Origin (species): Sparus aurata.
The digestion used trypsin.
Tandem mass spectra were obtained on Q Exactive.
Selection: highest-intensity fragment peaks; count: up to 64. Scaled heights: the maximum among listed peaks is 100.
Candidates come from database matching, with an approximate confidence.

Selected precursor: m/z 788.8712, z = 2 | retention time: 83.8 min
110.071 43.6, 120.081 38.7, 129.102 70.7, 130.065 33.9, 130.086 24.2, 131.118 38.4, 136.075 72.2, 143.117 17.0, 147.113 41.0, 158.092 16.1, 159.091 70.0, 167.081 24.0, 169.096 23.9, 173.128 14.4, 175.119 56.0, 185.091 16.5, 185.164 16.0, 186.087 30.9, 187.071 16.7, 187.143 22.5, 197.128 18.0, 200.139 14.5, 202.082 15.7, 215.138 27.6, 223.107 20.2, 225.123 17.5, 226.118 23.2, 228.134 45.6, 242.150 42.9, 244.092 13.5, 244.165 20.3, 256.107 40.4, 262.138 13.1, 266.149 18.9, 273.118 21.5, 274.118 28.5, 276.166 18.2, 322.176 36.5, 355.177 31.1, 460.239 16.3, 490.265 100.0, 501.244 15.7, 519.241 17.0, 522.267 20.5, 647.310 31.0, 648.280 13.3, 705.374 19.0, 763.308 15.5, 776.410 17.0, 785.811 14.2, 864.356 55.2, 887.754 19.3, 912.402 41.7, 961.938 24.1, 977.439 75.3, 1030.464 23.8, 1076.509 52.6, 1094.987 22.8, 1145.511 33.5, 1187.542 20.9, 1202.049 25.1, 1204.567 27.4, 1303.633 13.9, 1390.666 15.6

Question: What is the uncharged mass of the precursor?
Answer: 1575.728 Da, obtained as 2 × (m/z − 1.00728).

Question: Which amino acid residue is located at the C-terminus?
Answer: Lysine (K)

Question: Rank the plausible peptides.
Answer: WSVQVITDENEEK
Posterior probability: 0.90

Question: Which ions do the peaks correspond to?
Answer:
y8: 977.439
y1-H2O: 129.102
immonium W: 159.091
y7: 864.356
y9: 1076.509
y1: 147.113
b2-H2O: 256.107
b3-H2O: 355.177
b2: 274.118
y10: 1204.567
y1-NH3: 130.086
y10-NH3: 1187.542
y4: 519.241
b4: 501.244
y12: 1390.666
y6: 763.308
y11: 1303.633
y5: 648.280

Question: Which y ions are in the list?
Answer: y1, y4, y5, y6, y7, y8, y9, y10, y11 and y12.

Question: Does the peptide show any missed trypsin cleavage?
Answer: Missed sites: 0.

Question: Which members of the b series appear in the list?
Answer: b2 and b4.